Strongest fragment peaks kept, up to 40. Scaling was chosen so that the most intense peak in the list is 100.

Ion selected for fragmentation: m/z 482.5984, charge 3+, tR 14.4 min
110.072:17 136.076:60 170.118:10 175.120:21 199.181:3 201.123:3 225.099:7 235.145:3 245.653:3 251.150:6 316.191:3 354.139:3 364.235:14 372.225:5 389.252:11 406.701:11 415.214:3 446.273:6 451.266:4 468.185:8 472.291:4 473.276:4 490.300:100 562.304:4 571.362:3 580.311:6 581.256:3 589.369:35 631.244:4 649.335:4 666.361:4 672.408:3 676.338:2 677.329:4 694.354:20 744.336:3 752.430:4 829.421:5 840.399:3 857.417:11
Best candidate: LLHSENYVTK(hib)R
Confidence: 90%
Calculated monoisotopic mass: 1444.7674 Da
Bonds covered: 8 of 10
Source protein: Calcium-binding protein 39 (Cab39, Q06138)
Species: Mus musculus
Order not fixed by the main ion series: L1-H3
Fragment matches: y1 (175.120); y2 (389.252); y3 (490.300); y3^2+ (245.653); y4 (589.369); y5 (752.430); b3 (364.235); b4 (451.266); b5 (580.311); b6 (694.354); b7 (857.417); y2-NH3 (372.225); y3-H2O (472.291); y3-NH3 (473.276); y4-H2O (571.362); b5-H2O (562.304); b6-H2O (676.338); b6-NH3 (677.329); b7-NH3 (840.399); a2 (199.181); a6 (666.361); a7 (829.421); internal VT (201.123); internal HS (225.099); internal LH (251.150); internal HSE (354.139); internal HSEN (468.185); immonium H (110.072); immonium Y (136.076)

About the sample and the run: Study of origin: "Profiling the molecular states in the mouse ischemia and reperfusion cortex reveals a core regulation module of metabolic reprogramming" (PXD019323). The sample was obtained from Mus musculus. Cleavage enzyme: trypsin. Spectra were acquired by HCD fragmentation; the instrument was Q Exactive Plus.